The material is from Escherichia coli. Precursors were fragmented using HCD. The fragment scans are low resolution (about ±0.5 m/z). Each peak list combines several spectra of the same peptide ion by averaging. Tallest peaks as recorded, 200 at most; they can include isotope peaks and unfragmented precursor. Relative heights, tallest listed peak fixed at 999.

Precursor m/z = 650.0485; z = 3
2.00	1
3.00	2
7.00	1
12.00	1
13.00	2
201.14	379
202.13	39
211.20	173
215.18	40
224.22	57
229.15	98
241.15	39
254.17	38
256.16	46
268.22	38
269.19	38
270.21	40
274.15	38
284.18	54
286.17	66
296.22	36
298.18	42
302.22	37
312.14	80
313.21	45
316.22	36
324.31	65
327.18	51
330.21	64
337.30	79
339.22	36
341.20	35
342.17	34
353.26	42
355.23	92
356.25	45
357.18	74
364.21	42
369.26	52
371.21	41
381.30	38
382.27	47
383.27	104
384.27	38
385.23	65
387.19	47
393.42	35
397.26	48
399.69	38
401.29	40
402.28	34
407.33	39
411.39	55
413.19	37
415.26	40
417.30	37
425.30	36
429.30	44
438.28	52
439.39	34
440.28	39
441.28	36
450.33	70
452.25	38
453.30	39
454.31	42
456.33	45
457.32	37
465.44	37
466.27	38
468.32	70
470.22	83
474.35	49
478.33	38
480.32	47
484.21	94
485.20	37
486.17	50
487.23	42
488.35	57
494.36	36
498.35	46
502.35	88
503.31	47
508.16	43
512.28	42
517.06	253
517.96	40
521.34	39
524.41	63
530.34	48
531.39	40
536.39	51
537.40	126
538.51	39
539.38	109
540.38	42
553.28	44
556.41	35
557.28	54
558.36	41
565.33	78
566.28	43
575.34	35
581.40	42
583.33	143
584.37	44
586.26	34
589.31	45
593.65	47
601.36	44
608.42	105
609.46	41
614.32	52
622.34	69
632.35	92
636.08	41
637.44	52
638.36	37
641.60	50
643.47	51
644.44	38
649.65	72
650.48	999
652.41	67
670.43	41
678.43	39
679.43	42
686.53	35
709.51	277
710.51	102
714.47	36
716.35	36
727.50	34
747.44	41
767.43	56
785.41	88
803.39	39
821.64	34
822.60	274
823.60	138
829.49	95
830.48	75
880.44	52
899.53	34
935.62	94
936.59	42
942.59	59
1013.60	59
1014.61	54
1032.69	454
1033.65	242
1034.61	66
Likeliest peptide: DITATVDSIPLITASIL(+6)AK (confidence 99%)
PTMs: a heavy SILAC label on L17 | Monoisotopic mass: 1947.1235 Da | Matched intensity: 38% | Bonds covered: 15 of 18 | From protein: Thymidine phosphorylase (deoA, P07650) | Protein positions: 172-190 | Protein's organism: Escherichia coli | Order not fixed by the main ion series: D1-I2, L17-K19
What each peak is: 201.14 = a2 | 211.20 = b2-H2O | 229.15 = b2 | 302.22 = a3 | 312.14 = b3-H2O | 330.21 = b3 | 337.30 = y3 | 383.27 = b4-H2O | 384.27 = b4-H2O isotope | 401.29 = b4 | 450.33 = y4 | 468.32 = y9^2 | 502.35 = b5 | 517.06 = y10^2 | 537.40 = y5 | 538.51 = y5 isotope | 583.33 = b6-H2O | 584.37 = b6-H2O isotope | 601.36 = b6 | 608.42 = y6 | 609.46 = y6 isotope | 709.51 = y7 | 710.51 = y7 isotope | 716.35 = b7 | 785.41 = b8-H2O | 803.39 = b8 | 822.60 = y8 | 823.60 = y8 isotope | 935.62 = y9 | 936.59 = y9 isotope | 1013.60 = b10 | 1032.69 = y10 | 1033.65 = y10 isotope